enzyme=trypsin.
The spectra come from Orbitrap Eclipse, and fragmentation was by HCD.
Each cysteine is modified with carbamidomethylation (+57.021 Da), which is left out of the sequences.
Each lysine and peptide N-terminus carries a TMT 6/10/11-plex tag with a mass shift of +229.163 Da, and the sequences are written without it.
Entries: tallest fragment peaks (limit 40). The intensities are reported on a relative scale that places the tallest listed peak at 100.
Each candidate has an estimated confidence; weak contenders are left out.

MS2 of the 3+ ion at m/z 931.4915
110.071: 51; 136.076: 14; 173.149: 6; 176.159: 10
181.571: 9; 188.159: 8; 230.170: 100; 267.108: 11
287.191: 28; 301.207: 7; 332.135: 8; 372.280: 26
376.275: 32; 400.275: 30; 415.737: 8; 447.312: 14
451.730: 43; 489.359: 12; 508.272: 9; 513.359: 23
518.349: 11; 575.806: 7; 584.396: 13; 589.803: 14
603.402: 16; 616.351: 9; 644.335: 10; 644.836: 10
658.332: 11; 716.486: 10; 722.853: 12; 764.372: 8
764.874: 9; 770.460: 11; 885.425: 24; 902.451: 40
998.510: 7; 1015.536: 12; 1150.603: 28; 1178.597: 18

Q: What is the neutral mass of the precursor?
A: 2791.453 Da, calculated as (m/z − 1.00728) × 3.

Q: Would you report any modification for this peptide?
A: Yes, as follows: oxidation on M11.

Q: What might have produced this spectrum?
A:
1. TREGNDLYHEM[Oxidation]IESGVINLK	0.99

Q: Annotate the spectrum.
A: 376.275 -> y1, 489.359 -> y2, 603.402 -> y3, 716.486 -> y4, 902.451 -> b6, 451.730 -> b6^2, 1015.536 -> b7, 508.272 -> b7^2, 1178.597 -> b8, 589.803 -> b8^2, 658.332 -> b9^2, 722.853 -> b10^2, 885.425 -> b6-NH3, 998.510 -> b7-NH3, 1150.603 -> a8, 267.108 -> int(HE), 110.071 -> immonium H, 136.076 -> immonium Y, 230.170 -> cleaved tag